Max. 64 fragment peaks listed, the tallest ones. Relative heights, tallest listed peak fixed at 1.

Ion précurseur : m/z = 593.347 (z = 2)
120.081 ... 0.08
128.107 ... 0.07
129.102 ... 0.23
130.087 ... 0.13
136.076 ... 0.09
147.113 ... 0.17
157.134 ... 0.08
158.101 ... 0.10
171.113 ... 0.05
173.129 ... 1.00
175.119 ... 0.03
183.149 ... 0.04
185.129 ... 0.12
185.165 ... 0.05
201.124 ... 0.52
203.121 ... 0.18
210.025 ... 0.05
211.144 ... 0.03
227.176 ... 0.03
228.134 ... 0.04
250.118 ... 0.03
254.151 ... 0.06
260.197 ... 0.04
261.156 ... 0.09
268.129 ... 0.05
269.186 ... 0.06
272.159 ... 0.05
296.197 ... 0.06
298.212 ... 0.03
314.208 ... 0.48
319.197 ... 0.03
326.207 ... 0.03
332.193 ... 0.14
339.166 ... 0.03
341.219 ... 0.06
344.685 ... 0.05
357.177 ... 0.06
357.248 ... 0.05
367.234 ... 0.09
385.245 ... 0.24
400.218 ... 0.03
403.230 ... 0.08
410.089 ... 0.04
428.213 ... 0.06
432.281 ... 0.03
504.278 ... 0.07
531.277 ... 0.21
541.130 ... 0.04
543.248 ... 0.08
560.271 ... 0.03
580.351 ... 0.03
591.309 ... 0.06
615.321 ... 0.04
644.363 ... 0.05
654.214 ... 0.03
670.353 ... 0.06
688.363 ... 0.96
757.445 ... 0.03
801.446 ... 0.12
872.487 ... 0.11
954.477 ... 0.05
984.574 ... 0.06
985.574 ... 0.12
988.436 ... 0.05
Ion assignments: y1 147.113, y3 261.156, y4 332.193, y5 403.230, y6 504.278, y7 591.309, y8 688.363, y8²⁺ 344.685, y9 801.446, y10 872.487, y11 985.574, b2 201.124, b3 314.208, b4 385.245, y1-H2O 129.102, y1-NH3 130.087, y8-H2O 670.353, b3-H2O 296.197, b4-H2O 367.234, a2 173.129, a4 357.248, internal LA-CO 157.134, internal IP-CO 183.149, internal LA 185.129, internal IP 211.144, internal IL 227.176, internal ILA 298.212, internal PSTA 357.177, internal PSTAA 428.213
Proposed peptide: SILAIPSTAAGGK
Match probability: 0.99
Modified residues: none
Monoisotopic mass: 1184.6765 Da
Bonds covered: 10 of 12

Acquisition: Experimental condition: organism: Clostridium kluyveri-dominated enrichment culture; material: cell pellet; medium: mineral medium. Proteins were subjected to digestion with trypsin. The spectra come from Q Exactive, and fragmentation was by HCD.